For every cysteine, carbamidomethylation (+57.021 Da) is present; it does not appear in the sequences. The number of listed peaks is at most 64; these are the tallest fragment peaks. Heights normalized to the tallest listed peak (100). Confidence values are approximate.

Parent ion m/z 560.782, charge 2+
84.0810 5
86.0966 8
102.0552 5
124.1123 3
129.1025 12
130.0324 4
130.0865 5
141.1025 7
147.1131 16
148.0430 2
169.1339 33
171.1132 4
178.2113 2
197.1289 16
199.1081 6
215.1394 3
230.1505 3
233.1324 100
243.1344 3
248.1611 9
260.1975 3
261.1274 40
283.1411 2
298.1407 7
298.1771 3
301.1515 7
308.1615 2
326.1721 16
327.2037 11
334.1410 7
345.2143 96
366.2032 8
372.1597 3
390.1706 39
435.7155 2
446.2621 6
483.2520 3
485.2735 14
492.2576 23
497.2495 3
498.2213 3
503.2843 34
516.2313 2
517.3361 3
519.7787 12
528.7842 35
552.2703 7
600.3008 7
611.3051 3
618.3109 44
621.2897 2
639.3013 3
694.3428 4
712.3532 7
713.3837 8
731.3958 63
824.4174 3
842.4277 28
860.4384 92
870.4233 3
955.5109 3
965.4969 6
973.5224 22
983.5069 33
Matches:
1) M[Oxidation]LELDGTPTK: firm
Elemental formula: C47H81N11O18S | Matched intensity: 80% | Order not fixed by the main ion series: none
Fragment annotation:
ion	m/z
Imm-K-17	84.08
Imm-L/I	86.10
Imm-E	102.06
y(1)-18	129.10
y(1)-17	130.09
y(1)	147.11
int TP-28	171.11
b(2)-64	197.13
int TP	199.11
int LE-28	215.14
y(2)-18	230.15
a(2)	233.13
int LE	243.13
y(2)	248.16
b(2)	261.13
b(3)-64	326.17
y(3)-18	327.20
y(3)	345.21
y(7)(2+)	366.20
b(3)-18	372.16
b(3)	390.17
y(4)	446.26
y(5)-18	485.27
y(5)	503.28
p-64(2+)	528.78
p-17(2+)	552.27
y(6)-18	600.30
b(6)-64	611.31
y(6)	618.31
b(7)-64	712.35
y(7)-18	713.38
y(7)	731.40
y(8)-18	842.43
y(8)	860.44
y(9)-18	955.51
y(9)	973.52

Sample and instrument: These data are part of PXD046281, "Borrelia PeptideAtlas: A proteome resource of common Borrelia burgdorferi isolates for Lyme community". The sample material stems from Borreliella burgdorferi. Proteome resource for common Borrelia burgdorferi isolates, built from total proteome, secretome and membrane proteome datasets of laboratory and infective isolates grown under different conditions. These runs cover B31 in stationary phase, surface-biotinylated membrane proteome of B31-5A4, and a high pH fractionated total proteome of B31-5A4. Sample conditions: run type: fraction series; strain: B31-5A4; extract: total proteome, high pH reversed-phase fractionation; fraction: fraction 7.